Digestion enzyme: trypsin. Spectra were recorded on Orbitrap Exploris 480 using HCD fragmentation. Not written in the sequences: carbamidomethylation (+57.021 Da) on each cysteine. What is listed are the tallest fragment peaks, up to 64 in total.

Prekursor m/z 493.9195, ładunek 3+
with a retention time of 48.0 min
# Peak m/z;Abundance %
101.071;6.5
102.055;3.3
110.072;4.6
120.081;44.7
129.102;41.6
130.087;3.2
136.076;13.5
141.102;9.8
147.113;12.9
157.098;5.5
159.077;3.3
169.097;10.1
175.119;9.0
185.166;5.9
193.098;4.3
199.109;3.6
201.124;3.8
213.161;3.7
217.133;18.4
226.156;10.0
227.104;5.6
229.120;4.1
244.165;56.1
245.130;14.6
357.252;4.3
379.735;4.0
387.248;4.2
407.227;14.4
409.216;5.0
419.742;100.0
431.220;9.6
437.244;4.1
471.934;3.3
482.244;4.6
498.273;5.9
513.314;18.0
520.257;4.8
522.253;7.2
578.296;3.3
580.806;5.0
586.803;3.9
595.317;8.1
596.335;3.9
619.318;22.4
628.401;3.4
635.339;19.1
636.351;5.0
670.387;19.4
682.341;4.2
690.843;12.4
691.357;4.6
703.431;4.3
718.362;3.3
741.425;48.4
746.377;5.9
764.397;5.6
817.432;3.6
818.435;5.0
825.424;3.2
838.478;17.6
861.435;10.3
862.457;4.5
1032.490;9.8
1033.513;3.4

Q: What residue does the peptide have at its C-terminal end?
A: Residue: lysine (K).

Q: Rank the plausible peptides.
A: VGYKGNPELDYPK, probability 0.99

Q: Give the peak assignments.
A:
imm E: 102.055
a2: 129.102
y1-NH3: 130.087
imm Y: 136.076
y1: 147.113
b2: 157.098
y2-H2O: 226.156
y2: 244.165
y3: 407.227
y7++: 431.220
y4: 522.253
y10++: 580.806
b6: 619.318
y5: 635.339
y12++: 690.843
y6-H2O: 746.377
y7: 861.435
y9: 1032.490
Further peaks fit a co-eluting peptide: FPAGQQLPK (2+, m/z 493.28): b2 245.130, y3 357.252, y6 670.387, y7 741.425, y8 838.478